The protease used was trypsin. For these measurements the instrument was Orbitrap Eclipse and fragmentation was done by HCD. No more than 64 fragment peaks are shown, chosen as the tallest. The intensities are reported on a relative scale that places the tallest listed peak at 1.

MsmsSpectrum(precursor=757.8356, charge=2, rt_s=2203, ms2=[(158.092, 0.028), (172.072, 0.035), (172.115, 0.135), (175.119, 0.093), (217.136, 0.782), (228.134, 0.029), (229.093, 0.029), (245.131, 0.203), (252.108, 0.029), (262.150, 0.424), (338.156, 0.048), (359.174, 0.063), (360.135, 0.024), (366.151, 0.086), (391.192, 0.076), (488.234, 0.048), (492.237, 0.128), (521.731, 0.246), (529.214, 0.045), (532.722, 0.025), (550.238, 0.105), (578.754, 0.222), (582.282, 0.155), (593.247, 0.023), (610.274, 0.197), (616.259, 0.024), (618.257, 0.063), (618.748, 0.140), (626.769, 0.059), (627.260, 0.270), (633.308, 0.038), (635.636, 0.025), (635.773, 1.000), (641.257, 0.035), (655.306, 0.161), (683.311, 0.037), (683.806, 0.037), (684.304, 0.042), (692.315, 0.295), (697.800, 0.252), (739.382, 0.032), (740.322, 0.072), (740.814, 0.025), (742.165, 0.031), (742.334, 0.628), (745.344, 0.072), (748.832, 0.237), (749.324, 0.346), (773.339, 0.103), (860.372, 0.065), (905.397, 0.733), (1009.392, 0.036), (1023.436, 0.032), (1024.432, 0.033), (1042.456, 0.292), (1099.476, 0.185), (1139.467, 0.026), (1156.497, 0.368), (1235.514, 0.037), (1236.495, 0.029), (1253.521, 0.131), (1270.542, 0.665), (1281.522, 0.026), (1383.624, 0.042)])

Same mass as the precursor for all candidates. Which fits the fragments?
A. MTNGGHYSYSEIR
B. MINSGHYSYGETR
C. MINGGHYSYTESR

C - MINGGHYSYTESR. Matched b and y ions stand at 3 for A, 9 for B and 25 for C.

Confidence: 0.99
Ion assignments: 158.092 = y1-NH3, 172.072 = internal NG, 175.119 = y1, 217.136 = a2, 228.134 = internal IN, 229.093 = internal NGG, 245.131 = b2, 252.108 = internal GGH, 262.150 = y2, 359.174 = b3, 366.151 = internal NGGH, 391.192 = y3, 492.237 = y4, 521.731 = y8++, 550.238 = y9++, 578.754 = y10++, 582.282 = a6, 593.247 = b6-NH3, 610.274 = b6, 618.257 = b11-H2O++, 618.748 = b11-NH3++, 626.769 = y11-H2O++, 627.260 = b11++, 635.773 = y11++, 655.306 = y5, 683.311 = y12-H2O++, 683.806 = y12-NH3++, 684.304 = y12-NH3++ isotope, 692.315 = y12++, 742.334 = y6, 745.344 = a7, 748.832 = precursor-H2O++, 749.324 = precursor-NH3++, 773.339 = b7, 860.372 = b8, 905.397 = y7, 1023.436 = b9, 1024.432 = b9 isotope, 1042.456 = y8, 1099.476 = y9, 1139.467 = y10-NH3, 1156.497 = y10, 1235.514 = b11-H2O, 1236.495 = b11-NH3, 1253.521 = b11, 1270.542 = y11, 1383.624 = y12